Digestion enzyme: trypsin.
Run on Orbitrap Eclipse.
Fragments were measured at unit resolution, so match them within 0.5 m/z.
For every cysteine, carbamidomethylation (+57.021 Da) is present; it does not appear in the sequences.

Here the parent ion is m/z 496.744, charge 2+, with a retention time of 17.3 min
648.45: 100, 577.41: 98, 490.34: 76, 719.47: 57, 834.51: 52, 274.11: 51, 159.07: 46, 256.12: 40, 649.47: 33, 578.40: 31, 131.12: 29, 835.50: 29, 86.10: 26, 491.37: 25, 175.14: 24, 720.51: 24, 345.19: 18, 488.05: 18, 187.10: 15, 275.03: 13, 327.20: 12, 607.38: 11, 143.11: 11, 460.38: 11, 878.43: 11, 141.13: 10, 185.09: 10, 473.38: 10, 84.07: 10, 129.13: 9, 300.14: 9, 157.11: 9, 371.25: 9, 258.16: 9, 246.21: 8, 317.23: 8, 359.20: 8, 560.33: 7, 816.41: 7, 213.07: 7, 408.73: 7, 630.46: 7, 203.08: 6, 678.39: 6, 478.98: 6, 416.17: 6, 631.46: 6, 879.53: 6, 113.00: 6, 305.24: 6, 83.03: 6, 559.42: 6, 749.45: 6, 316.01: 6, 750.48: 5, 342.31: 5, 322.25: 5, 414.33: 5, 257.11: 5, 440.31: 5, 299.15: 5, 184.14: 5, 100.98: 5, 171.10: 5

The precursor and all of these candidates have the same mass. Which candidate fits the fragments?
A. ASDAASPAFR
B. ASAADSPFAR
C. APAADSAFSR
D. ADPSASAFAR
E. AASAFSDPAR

Answer: A (ASDAASPAFR). The matched b and y ions number 11 for A, 7 for B, 2 for C, 4 for D and 3 for E.

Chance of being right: 99%
Peak annotations: 131.12 [a2]; 141.13 [b2-H2O]; 157.11 [y1-H2O]; 159.07 [b2]; 175.14 [y1]; 246.21 [a3]; 256.12 [b3-H2O]; 274.11 [b3]; 305.24 [y2-NH3]; 317.23 [a4]; 322.25 [y2]; 327.20 [b4-H2O]; 345.19 [b4]; 416.17 [b5]; 473.38 [y4-NH3]; 488.05 [precursor-H2O++]; 490.34 [y4]; 491.37 [y4 M+1]; 559.42 [y5-H2O]; 560.33 [y5-NH3]; 577.41 [y5]; 578.40 [y5 M+1]; 630.46 [y6-H2O]; 648.45 [y6]; 649.47 [y6 M+1]; 719.47 [y7]; 720.51 [y7 M+1]; 816.41 [y8-H2O]; 834.51 [y8]; 835.50 [y8 M+1]